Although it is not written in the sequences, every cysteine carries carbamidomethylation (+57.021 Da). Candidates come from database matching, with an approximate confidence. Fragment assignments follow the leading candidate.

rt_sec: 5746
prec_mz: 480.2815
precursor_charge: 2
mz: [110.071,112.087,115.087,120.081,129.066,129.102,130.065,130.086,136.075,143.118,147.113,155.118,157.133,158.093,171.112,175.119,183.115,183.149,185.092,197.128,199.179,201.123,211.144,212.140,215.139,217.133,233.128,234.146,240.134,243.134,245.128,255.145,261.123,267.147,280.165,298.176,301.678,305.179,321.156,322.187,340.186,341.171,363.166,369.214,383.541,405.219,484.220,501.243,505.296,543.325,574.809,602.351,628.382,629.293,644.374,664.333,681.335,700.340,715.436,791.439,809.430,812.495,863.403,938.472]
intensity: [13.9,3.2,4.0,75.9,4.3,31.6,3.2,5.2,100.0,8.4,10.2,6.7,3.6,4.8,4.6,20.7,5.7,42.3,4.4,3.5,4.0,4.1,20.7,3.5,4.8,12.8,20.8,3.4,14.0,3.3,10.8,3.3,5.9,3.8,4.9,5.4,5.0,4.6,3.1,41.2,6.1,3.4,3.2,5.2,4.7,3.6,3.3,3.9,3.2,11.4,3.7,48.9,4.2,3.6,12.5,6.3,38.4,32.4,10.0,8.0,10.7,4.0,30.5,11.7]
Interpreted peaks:
y1: 147.113
y2: 234.146
y3: 305.179
y5: 505.296
y6: 602.351
y6++: 301.678
y7: 715.436
y8: 812.495
b2: 245.128
y1-H2O: 129.102
y1-NH3: 130.086
y4-NH3++: 201.123
a2: 217.133
int LPS-H2O: 280.165
int LPS: 298.176
int PSIA: 369.214
imm F: 120.081
Best match: FPLPSIASK
Confidence in the match: near certain
Also possible: none
Modified residues: none
Formula: C46H74N10O12
Precursor mass error: -0.3 ppm
Matched intensity: 30%
Bond coverage: 7 of 8
From protein: Small subunit processome component 20 homolog (Utp20, Q5XG71)
Observed mass: 958.548 Da

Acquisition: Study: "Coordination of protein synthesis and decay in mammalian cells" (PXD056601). Source organism: Mus musculus. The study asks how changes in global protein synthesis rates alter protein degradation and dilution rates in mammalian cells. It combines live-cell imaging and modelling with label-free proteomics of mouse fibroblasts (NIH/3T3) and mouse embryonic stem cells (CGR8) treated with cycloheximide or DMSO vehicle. The proteins underwent trypsin digestion. For these measurements the instrument was Orbitrap Exploris 480 and fragmentation was done by HCD.